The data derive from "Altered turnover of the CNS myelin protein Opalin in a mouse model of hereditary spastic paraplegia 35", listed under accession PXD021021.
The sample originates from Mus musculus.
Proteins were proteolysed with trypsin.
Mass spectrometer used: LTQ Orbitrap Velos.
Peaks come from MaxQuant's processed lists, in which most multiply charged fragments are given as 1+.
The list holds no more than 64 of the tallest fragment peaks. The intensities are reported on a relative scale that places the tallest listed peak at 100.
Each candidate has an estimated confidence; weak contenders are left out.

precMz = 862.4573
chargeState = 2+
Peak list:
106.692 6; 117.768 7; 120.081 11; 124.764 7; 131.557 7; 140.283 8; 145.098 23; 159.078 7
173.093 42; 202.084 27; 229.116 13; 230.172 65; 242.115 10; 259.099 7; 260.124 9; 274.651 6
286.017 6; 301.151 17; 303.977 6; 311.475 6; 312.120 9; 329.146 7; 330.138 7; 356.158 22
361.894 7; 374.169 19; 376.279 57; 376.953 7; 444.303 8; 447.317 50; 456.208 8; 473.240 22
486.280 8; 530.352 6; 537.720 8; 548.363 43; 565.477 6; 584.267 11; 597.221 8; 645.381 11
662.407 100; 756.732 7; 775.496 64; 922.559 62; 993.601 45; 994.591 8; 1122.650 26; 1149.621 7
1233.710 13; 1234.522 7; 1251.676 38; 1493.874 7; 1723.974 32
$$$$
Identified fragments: 376.279 -> y1 +K(tmt); 447.317 -> y2 +A; 548.363 -> y3 +T; 662.407 -> y4 +N; 775.496 -> y5 +I; 922.559 -> y6 +F; 993.601 -> y7 +A; 1122.650 -> y8 +E; 1251.676 -> y9 +E; 173.093 -> b2 +TA; 260.124 -> b3 +S; 374.169 -> b4 +N; 473.240 -> b5 +V; 530.352 -> y3-H2O; 645.381 -> y4-NH3; 242.115 -> b3-H2O; 356.158 -> b4-H2O; 456.208 -> b5-NH3; 584.267 -> b6-H2O; 145.098 -> a2; 159.078 -> internal AS; 202.084 -> internal SN; 301.151 -> internal SNV; 120.081 -> imm. F; 230.172 -> intact tag
Proposed peptide: TASNVEEAFINTAK(tmt) (prob. 99%)
Modifications: a TMT 6/10/11-plex tag on K14 | Calculated mass: 1722.8991 Da | Matched intensity: 77% | Backbone bonds with an ion: 12 of 13 | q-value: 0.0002 | From protein: Ras-related protein Rab-2A (Rab2a, P53994) | Location: 152-165 | Taxon: Mus musculus | Neutral mass: 1722.900 Da | Residues the ladder does not order: T1-A2